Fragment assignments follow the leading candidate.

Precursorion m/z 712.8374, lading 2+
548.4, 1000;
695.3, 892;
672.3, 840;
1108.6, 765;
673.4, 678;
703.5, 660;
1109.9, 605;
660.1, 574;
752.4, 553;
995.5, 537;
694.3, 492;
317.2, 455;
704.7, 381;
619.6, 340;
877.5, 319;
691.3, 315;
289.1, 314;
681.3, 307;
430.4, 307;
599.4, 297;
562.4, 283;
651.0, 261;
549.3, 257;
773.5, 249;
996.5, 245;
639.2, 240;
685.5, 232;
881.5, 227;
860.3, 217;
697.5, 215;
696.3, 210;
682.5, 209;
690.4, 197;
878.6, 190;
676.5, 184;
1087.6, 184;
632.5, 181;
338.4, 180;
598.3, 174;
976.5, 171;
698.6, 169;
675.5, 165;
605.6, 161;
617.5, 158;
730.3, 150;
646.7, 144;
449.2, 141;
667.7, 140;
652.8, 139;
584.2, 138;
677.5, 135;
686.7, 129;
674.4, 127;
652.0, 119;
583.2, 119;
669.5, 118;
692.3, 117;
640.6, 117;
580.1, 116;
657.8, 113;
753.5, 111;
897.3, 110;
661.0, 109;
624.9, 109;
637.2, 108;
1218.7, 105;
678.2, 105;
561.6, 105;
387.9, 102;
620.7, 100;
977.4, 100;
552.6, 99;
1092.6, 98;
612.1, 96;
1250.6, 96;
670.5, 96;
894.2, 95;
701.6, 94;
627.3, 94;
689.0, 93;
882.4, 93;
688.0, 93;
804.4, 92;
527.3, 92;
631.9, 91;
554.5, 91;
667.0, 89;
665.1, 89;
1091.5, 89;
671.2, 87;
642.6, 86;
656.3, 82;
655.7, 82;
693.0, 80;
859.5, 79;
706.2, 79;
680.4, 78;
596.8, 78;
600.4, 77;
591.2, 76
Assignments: y2 +YR at 338.4, y4 +PI at 548.4, y5 +M(ox) at 695.3, y6 +G at 752.4, y7 +E at 881.5, y8 +N at 995.5, y9 +L at 1108.6, b2 +(cam)-C(cam)V at 317.2, b3 +L at 430.4, b6 +NEG at 730.3, b7 +M(ox) at 877.5, b9 +PI at 1087.6, b10 +Y at 1250.6, y9-17 at 1091.5, b4-17 at 527.3, b5-17 at 656.3, b7-18 at 859.5, b7-17 at 860.3, a2 at 289.1, y4 iso1 at 549.3, y5 iso1 at 696.3, y6 iso1 at 753.5, b7 iso1 at 878.6, y7 iso1 at 882.4, y8 iso1 at 996.5
Best match: (cam)-C(cam)VLNEGM(ox)PIYR
Confidence in the match: more likely than not
Other contenders: none found

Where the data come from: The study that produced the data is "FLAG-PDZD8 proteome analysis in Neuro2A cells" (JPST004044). Sample species: Mus musculus. Sample conditions: strain: Neuro2A; material: cells; extract: FLAG immunoprecipitate. The proteins were cleaved with trypsin. MS/MS acquired on LTQ Orbitrap. Low-resolution MS/MS; allow 0.5 m/z on fragment masses.